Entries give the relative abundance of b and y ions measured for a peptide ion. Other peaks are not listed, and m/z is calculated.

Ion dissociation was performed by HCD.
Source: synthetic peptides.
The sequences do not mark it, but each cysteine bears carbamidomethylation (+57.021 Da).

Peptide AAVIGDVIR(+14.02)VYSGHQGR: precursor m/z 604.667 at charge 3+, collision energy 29
143.081; 9 b2
242.150; 25 b3
355.234; 2 b4
537.284; 2 y9++
593.826; 3 y10++
641.311; 2 y6
643.360; 10 y11++
700.873; 9 y12++
729.384; 100 y13++
785.926; 73 y14++
804.375; 2 y7
835.460; 21 y15++
870.979; 3 y16++

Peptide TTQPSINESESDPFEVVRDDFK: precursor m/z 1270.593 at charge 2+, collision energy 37
147.113; 7 y1
203.103; 4 b2
294.181; 17 y2
331.161; 5 b3
409.208; 5 y3
428.214; 2 b4
515.246; 3 b5
524.235; 5 y4
680.336; 10 y5
779.405; 9 y6
878.473; 14 y7
899.910; 2 y15++
958.448; 29 b9
1007.516; 4 y8
1105.516; 8 y19++
1154.584; 4 y9
1251.637; 100 y10
1366.664; 4 y11
1453.696; 6 y12
1582.738; 4 y13
1669.770; 7 y14
1912.856; 4 y16

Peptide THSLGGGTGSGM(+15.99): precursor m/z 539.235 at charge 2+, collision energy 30
166.053; 97 y1
223.075; 100 y2
239.114; 48 b2
310.107; 34 y3
326.146; 14 b3
367.128; 10 y4
439.230; 13 b4
610.294; 21 b7
639.240; 15 y8
711.342; 30 b8
768.363; 21 b9
855.396; 30 b10
912.417; 31 b11

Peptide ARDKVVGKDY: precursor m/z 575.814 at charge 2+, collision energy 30
182.081; 4 y1
297.108; 6 y2
343.172; 6 b3
425.203; 5 y3
427.764; 100 b8++
471.267; 5 b4
482.225; 16 y4
485.277; 78 b9++
570.336; 13 b5
581.293; 7 y5
669.404; 26 b6
726.426; 11 b7
854.521; 8 b8
923.483; 4 y8

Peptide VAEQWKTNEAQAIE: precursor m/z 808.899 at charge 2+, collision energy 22
148.060; 4 y1
171.113; 2 b2
261.145; 16 y2
300.155; 3 b3
332.182; 8 y3
428.214; 6 b4
460.240; 4 y4
531.277; 2 y5
543.764; 2 b9++
579.283; 3 b10++
614.293; 8 b5
643.312; 32 b11++
678.831; 100 b12++
723.847; 2 y12++
735.373; 26 b13++
742.388; 2 b6
843.436; 2 b7
875.411; 1 y8
957.479; 2 b8
1003.505; 4 y9
1086.521; 5 b9
1157.559; 7 b10
1189.585; 4 y10
1285.617; 9 b11
1356.654; 12 b12

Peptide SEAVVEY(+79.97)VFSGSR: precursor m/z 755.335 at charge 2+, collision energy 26
175.119; 5 y1
217.082; 24 b2
262.151; 1 y2
288.119; 71 b3
319.172; 10 y3
387.187; 41 b4
406.204; 15 y4
486.256; 10 b5
512.710; 2 y8++
553.273; 13 y5
562.245; 17 y9++
611.779; 4 y10++
647.297; 5 y11++
652.341; 11 y6
858.328; 4 b7
895.371; 25 y7
957.396; 2 b8
1024.414; 52 y8
1123.482; 100 y9
1222.550; 12 y10
1293.588; 7 y11